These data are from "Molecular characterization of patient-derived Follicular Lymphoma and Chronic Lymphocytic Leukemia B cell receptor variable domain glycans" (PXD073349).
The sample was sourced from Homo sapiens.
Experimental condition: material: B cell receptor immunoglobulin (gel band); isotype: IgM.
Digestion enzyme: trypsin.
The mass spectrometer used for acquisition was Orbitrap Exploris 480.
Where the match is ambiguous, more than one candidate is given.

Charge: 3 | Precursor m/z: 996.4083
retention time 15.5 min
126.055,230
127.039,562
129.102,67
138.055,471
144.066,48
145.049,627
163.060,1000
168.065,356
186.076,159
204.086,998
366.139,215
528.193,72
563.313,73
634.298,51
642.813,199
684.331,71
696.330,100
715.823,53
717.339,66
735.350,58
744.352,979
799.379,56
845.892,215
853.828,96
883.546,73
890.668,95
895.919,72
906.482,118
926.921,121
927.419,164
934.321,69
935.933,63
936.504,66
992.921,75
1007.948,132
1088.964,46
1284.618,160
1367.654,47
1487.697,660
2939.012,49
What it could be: no peptide assigned
Measured neutral mass: 2986.203 Da